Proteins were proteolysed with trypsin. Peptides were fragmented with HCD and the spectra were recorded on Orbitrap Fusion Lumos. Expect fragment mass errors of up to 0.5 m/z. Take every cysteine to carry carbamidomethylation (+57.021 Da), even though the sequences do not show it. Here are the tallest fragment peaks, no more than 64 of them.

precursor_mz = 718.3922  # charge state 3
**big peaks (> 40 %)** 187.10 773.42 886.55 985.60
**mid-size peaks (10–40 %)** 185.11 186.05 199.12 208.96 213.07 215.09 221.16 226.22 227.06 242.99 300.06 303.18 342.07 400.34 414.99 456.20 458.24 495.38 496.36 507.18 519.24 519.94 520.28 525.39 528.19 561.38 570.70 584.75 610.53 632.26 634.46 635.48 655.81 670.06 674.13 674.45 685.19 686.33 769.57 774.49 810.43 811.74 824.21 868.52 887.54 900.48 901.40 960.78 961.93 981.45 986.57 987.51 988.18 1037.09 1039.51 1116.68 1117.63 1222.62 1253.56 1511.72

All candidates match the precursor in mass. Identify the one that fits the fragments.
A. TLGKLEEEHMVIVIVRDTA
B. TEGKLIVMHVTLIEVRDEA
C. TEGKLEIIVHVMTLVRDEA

Result: A, TLGKLEEEHMVIVIVRDTA. Matches among the b and y ions: 15 for A, 3 for B and 4 for C.

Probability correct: 99%
Matched peaks: 561.38 [y5] | 674.45 [y6] | 773.42 [y7] | 886.55 [y8] | 985.60 [y9] | 1116.68 [y10] | 1253.56 [y11] | 1511.72 [y13] | 215.09 [b2] | 400.34 [b4] | 900.48 [b8] | 519.24 [b9(2+)] | 584.75 [b10(2+)] | 634.46 [b11(2+)] | 495.38 [b5-H2O] | 496.36 [b5-NH3] | 187.10 [a2] | 868.52 [y8-H2O or y15-H2O(2+)] | 774.49 [y7 isotope] | 887.54 [y8 isotope] | 901.40 [b8 isotope] | 986.57 [y9 isotope] | 1117.63 [y10 isotope]